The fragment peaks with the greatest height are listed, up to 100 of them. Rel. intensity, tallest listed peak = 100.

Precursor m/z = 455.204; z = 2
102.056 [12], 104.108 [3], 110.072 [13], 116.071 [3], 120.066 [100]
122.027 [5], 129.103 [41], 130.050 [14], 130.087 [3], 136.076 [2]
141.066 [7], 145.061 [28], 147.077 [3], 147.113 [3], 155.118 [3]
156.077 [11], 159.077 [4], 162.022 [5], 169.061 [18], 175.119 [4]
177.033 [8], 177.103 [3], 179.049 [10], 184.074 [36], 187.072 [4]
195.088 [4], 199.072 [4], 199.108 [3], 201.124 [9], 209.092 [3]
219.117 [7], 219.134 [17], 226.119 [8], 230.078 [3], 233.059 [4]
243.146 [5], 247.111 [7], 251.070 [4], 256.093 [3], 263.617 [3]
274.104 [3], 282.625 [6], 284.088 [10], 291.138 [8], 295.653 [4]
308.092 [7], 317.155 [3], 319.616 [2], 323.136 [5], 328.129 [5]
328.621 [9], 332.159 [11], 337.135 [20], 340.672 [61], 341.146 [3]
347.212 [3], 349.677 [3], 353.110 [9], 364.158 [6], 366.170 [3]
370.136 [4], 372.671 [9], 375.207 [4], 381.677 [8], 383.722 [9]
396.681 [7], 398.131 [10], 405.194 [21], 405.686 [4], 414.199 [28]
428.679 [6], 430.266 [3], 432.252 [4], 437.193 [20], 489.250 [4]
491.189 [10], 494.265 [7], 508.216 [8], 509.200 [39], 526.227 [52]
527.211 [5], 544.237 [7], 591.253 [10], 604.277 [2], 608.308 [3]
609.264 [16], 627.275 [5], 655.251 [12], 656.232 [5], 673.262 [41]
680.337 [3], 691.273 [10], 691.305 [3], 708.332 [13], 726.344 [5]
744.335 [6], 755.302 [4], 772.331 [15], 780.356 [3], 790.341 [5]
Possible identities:
#1 EGDNKM[Oxidation]VT - confident
PTMs: oxidation on M6; Chemical formula: C35H60N10O16S; Explained intensity: 38%; Cleavages seen: 7 of 7; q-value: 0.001; Neutral mass: 908.393 Da
Peak annotations: a1 102.056, y1 120.066, a2 159.077, b2-H2O 169.061, b2 187.072, y2-H2O 201.124, y2 219.134, b5-H2O++ 263.617, a3 274.104, b3-H2O 284.088, y5-H2O++ 295.653, b6-H2O++ 337.135, y3 366.170, KM[Oxidation]V internal 375.207, y7-H2O++ 381.677, b4-H2O 398.131, y4-CH4SO 430.266, NKM[Oxidation]V internal 489.250, y4 494.265, b5-H2O 526.227, b5-NH3 527.211, b5 544.237, y5 608.308, b6-CH4SO 627.275, b6-H2O 673.262, b6 691.273, b7-CH4SO 726.344, b7-H2O 772.331, y7 780.356, b7 790.341

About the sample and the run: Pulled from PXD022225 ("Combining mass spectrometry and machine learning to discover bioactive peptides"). The specimen is from Mus musculus. Digestion enzyme: none used. The spectra were recorded with HCD fragmentation.